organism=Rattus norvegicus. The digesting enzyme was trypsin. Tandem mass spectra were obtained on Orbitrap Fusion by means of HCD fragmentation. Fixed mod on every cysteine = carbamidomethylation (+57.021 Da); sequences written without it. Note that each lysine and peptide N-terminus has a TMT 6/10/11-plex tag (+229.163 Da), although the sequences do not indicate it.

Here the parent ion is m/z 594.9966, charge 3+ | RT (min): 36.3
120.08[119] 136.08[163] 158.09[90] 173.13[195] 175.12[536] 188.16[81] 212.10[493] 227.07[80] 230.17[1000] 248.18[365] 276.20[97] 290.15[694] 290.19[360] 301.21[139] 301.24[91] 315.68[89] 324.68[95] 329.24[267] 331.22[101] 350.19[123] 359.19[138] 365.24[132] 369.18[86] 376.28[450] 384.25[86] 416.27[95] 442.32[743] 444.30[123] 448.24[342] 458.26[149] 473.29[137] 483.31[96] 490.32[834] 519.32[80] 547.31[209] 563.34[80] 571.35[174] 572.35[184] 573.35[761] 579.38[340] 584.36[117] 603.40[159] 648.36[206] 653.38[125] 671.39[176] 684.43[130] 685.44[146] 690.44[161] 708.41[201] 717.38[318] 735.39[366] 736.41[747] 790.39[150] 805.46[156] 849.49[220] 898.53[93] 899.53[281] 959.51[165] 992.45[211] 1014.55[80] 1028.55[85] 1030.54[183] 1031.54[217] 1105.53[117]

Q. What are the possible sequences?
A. VIHVLSDNELCVR
Chance of being right: 0.98

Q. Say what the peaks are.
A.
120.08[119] [unassigned] 136.08[163] [unassigned] 158.09[90] [y(1)-NH3] 173.13[195] [unassigned] 175.12[536] [y(1)] 188.16[81] [unassigned] 212.10[493] [unassigned] 227.07[80] [unassigned] 230.17[1000] [tag ion] 248.18[365] [unassigned] 276.20[97] [unassigned] 290.15[694] [unassigned] 290.19[360] [b(3)++] 301.21[139] [unassigned] 301.24[91] [a(1)] 315.68[89] [unassigned] 324.68[95] [unassigned] 329.24[267] [b(1)] 331.22[101] [unassigned] 350.19[123] [unassigned] 359.19[138] [unassigned] 365.24[132] [unassigned] 369.18[86] [unassigned] 376.28[450] [unassigned] 384.25[86] [unassigned] 416.27[95] [unassigned] 442.32[743] [b(2)] 444.30[123] [unassigned] 448.24[342] [unassigned] 458.26[149] [unassigned] 473.29[137] [unassigned] 483.31[96] [unassigned] 490.32[834] [unassigned] 519.32[80] [unassigned] 547.31[209] [unassigned] 563.34[80] [unassigned] 571.35[174] [unassigned] 572.35[184] [unassigned] 573.35[761] [unassigned] 579.38[340] [b(3)] 584.36[117] [unassigned] 603.40[159] [unassigned] 648.36[206] [unassigned] 653.38[125] [unassigned] 671.39[176] [unassigned] 684.43[130] [unassigned] 685.44[146] [unassigned] 690.44[161] [unassigned] 708.41[201] [unassigned] 717.38[318] [unassigned] 735.39[366] [unassigned] 736.41[747] [unassigned] 790.39[150] [y(6)] 805.46[156] [unassigned] 849.49[220] [unassigned] 898.53[93] [unassigned] 899.53[281] [unassigned] 959.51[165] [unassigned] 992.45[211] [y(8)] 1014.55[80] [unassigned] 1028.55[85] [unassigned] 1030.54[183] [unassigned] 1031.54[217] [unassigned] 1105.53[117] [y(9)]
Looks chimeric with: AM[Oxidation]VTSLEDSLNK (3+), giving 376.28 is y(1); 448.24 is b(2); 490.32 is y(2); 547.31 is b(3); 603.40 is y(3); 648.36 is b(4); 690.44 is y(4); 735.39 is b(5); 805.46 is y(5)